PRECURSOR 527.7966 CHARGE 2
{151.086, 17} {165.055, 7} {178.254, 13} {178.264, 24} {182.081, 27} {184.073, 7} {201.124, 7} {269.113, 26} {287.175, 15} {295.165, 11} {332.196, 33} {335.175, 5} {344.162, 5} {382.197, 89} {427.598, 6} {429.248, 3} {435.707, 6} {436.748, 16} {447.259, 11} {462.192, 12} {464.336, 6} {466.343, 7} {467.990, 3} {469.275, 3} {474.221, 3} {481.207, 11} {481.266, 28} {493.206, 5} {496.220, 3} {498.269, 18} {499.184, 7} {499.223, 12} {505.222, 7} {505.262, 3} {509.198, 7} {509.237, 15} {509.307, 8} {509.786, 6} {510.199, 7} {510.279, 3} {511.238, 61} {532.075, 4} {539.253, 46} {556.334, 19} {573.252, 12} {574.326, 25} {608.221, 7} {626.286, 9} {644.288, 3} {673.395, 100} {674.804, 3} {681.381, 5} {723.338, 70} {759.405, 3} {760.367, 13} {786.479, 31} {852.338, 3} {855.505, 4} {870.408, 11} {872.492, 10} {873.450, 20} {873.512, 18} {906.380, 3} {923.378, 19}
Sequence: ILM(+15.99)SLVLSY [high, 99%]
Modifications: oxidation on M3 | Molecular formula: C49H83N9O14S | Precursor mass error: +0.6 ppm | Matched intensity: 35% | Bonds covered: 5 of 8 | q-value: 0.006 | Protein's organism: Homo sapiens | Order not shown by the fragments: I1-M3, S4-L5
Explained peaks:
* 182.081 = y(1)
* 269.113 = y(2)
* 382.197 = y(3)
* 481.266 = y(4)
* 681.381 = y(6)
* 574.326 = b(5)
* 673.395 = b(6)
* 786.479 = b(7)
* 873.512 = b(8)
* 855.505 = b(8)-H2O
Probable second peptide in the scan: AIFPSPM(+15.99)LY/2 at m/z 527.77, with y(2) 295.165, b(3) 332.196, b(4) 429.248, y(4) 539.253, y(5) 626.286, y(6) 723.338, b(7) 760.367, y(7) 870.408, b(8) 873.450

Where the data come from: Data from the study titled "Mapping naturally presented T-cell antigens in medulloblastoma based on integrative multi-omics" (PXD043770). Organism of origin: Homo sapiens. Sample conditions: material: brain tumor tissue; clinical group: medulloblastoma; extract: HLA class I immunoprecipitation (W6/32). No protease was added before measurement. Run on Orbitrap Fusion Lumos, fragmented with CID.